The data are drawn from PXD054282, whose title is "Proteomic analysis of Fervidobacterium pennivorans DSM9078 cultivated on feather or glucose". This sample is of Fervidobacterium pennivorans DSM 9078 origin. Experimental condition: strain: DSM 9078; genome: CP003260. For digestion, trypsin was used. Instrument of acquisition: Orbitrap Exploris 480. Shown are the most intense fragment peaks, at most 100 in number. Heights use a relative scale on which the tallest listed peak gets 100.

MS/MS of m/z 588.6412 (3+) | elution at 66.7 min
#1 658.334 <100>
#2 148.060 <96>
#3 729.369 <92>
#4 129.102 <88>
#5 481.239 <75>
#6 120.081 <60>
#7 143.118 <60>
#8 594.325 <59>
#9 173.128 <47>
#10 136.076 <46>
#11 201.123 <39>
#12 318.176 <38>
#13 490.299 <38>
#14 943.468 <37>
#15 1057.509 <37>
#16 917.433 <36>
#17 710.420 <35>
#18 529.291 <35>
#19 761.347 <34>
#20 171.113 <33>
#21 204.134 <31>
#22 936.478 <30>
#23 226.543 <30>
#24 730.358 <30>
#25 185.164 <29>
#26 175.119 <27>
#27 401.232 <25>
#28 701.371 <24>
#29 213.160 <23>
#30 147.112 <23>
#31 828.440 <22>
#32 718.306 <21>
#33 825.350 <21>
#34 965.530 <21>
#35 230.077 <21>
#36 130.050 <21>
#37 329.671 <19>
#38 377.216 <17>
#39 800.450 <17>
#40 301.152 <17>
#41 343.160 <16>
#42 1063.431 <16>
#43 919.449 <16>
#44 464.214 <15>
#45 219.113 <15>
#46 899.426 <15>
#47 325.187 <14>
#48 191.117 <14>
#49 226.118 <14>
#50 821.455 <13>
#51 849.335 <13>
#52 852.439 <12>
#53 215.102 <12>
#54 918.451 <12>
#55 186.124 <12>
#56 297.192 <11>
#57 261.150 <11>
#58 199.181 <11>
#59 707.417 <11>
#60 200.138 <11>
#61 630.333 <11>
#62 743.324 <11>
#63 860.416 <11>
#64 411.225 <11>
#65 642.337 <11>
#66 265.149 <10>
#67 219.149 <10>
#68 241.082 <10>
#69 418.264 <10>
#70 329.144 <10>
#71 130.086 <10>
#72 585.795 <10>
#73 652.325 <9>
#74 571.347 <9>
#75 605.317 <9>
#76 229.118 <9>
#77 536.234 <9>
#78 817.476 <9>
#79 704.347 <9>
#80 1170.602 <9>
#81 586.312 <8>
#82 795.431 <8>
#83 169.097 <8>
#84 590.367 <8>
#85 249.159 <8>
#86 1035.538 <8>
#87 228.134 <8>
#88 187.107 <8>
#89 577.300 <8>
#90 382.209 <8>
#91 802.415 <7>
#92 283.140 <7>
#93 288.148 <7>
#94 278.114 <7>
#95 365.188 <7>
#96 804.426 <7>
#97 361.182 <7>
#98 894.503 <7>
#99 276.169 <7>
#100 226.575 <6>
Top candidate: RMLQEAVDNLIYNGK
P(correct): 99%
Not ruled out: none in contention
Modified residues: none
Monoisotopic mass: 1762.9036 Da
Mass error: -1.0 ppm
Explained intensity: 55%
Cleavages seen: 13 of 14
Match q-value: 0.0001
From protein: DNA-directed RNA polymerase subunit beta' (rpoC, H9UF08)
Protein positions: 580-594
Measured neutral mass: 1762.902 Da
Peaks accounted for: 658.334 (b5+), 729.369 (b6+), 129.102 (y1-H2O+), 481.239 (y4+), 143.118 (internal-AV-CO), 594.325 (y5+), 136.076 (imm(Y)), 201.123 (b3++), 318.176 (y3+), 943.468 (b8+), 1057.509 (b9+), 529.291 (b4+), 171.113 (internal-AV), 204.134 (y2+), 936.478 (y8+), 401.232 (b3+), 701.371 (a6+), 147.112 (y1+), 828.440 (b7+), 230.077 (internal-DN), 329.671 (b5++), 800.450 (a7+), 301.152 (y3-NH3+), 343.160 (internal-DNL), 919.449 (y8-NH3+), 464.214 (y4-NH3+), 821.455 (y7+), 215.102 (internal-VD), 186.124 (y2-H2O+), 200.138 (internal-NL-CO), 411.225 (y7++), 642.337 (b11++), 265.149 (b4++), 329.144 (internal-QEA), 130.086 (y1-NH3+), 585.795 (b10++), 1170.602 (b10+), 1035.538 (y9+), 228.134 (internal-NL), 187.107 (y2-NH3+), 577.300 (y5-NH3+), 288.148 (b2+), 278.114 (internal-YN), 365.188 (b6++), 804.426 (y7-NH3+)